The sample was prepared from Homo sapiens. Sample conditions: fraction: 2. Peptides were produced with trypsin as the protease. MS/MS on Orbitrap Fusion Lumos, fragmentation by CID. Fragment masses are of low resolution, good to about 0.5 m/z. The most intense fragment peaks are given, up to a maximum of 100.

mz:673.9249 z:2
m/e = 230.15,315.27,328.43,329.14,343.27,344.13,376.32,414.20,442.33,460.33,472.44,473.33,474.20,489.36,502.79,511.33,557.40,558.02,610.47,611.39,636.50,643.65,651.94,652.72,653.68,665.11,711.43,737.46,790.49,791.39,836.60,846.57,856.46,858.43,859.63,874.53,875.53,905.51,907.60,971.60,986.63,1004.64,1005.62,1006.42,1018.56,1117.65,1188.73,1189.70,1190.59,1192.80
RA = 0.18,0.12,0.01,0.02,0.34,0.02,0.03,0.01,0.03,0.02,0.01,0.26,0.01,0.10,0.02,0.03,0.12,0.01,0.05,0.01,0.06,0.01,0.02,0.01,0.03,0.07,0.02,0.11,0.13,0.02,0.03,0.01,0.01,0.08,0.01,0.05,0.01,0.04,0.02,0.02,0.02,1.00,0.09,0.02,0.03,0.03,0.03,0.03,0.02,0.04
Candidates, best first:
- [+229.1629]-IPAVTYPK[+229.1629]	99%
Chemical formula: C59[13C]8H109N11[15N]2O15
Bonds covered: 7 of 7
From protein: tRNA methyltransferase 10 homolog C (TRMT10C, Q7L0Y3)
Location: 44-51
Species: Homo sapiens
Ions assigned:
315.27	a1
343.27	b1
376.32	y1
473.33	y2
474.20	y2 iso1
511.33	b3
610.47	b4
611.39	b4 iso1
636.50	y3
665.11	prec-H2O++
711.43	b5
737.46	y4
836.60	y5
874.53	b6
875.53	b6 iso1
907.60	y6
971.60	b7
986.63	y7-H2O
1004.64	y7
1005.62	y7 iso1